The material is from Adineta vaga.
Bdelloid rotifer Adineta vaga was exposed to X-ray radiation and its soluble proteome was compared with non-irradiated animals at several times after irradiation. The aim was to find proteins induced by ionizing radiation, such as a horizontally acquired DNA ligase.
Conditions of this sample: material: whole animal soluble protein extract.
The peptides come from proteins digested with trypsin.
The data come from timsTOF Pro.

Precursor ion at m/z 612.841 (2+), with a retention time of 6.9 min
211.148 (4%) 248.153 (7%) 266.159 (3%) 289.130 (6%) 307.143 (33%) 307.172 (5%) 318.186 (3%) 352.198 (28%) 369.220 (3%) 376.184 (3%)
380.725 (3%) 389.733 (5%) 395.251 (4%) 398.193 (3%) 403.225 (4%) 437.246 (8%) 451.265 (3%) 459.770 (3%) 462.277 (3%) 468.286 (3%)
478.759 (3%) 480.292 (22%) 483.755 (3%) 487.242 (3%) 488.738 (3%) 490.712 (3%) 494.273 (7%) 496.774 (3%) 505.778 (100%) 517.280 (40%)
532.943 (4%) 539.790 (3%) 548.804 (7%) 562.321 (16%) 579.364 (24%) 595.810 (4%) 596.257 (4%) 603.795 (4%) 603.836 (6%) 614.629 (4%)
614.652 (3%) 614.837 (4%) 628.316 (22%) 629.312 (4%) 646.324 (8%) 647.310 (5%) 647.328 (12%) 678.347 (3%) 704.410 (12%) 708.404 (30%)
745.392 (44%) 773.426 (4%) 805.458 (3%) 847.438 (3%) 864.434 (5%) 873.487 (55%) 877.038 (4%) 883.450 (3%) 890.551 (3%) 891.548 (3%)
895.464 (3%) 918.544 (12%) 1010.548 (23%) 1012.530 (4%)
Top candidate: TIHKVEPIC[Carbamidomethyl]K
ID confidence: possible, 50%
Lower-ranked matches: TIHKVEPLC[Carbamidomethyl]K (possible, 50%)
The sequence fits with Ile and with Leu.
Precursor neutral mass: 1223.667 Da
Fragment assignments, taking the likeliest candidate: 307.143 y2 | 517.280 y4 | 646.324 y5 | 745.392 y6 | 873.487 y7 | 437.246 y7(2+) | 1010.548 y8 | 505.778 y8(2+) | 562.321 y9(2+) | 352.198 b3 | 480.292 b4 | 579.364 b5 | 708.404 b6 | 805.458 b7 | 918.544 b8 | 459.770 b8(2+) | 539.790 b9(2+) | 628.316 y5-18 | 496.774 y8-18(2+) | 462.277 b4-18 | 451.265 b8-17(2+) | 890.551 a8 | 603.836 precursor-18(2+) | 266.159 int(HK) | 494.273 int(HKVE) | 891.548 a8+i